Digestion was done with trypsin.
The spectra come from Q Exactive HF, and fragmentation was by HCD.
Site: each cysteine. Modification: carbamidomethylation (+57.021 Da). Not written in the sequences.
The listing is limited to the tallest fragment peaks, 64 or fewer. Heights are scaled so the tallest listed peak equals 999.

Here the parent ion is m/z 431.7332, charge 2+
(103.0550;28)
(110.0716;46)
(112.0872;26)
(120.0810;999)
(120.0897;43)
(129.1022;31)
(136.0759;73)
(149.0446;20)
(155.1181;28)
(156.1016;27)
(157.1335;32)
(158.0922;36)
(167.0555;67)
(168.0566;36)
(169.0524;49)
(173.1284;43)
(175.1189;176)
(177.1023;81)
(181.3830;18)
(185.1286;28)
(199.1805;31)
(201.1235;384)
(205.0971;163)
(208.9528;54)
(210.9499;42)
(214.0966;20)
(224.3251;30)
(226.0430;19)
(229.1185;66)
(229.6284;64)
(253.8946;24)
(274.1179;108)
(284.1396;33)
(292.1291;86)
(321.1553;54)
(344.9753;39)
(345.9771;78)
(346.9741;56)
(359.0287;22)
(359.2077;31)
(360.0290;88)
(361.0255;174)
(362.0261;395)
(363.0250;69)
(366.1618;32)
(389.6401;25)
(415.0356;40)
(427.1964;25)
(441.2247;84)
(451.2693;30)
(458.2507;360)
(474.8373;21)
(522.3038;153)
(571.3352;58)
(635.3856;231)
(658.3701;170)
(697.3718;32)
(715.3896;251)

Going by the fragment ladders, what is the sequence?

Precursor m/z = 431.7332, charge = 2+, neutral mass = 861.452 Da.

y ions read from the C-terminal end; the starting point is water plus a proton (19.018):
y1 175.1189: +156.1011 = R
y3 458.2507: +283.1318 = tentatively P + W, order unknown
y4 571.3352: +113.0845 = L/I
y5 658.3701: +87.0349 = S
y6 715.3896: +57.0195 = G
Mass difference, last y ion to MH+: 147.07 = F

From the N-terminus, the b series, with one proton (1.007) as its origin:
b2 205.0971: +204.0898 = tentatively F + G, order unknown
b3 292.1291: +87.0320 = S

These steps get as far as FGSL(283.1318 Da)R, leaving the gaps open. L is written for L/I.

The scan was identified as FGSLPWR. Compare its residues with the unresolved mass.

PW weighs 283.132, for the gap of 283.1318.
Its calculated mass is 861.450 Da, and the precursor gives 861.452.

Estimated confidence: firm, 99%
Matched peaks: 112.0872 immonium R-NH3, 120.0810 immonium F, 158.0922 y1-NH3, 173.1284 internal SL-CO, 175.1189 y1, 177.1023 a2, 201.1235 internal SL, 205.0971 b2, 274.1179 b3-H2O, 284.1396 internal PW, 292.1291 b3, 441.2247 y3-NH3, 458.2507 y3, 571.3352 y4, 658.3701 y5, 697.3718 y6-H2O, 715.3896 y6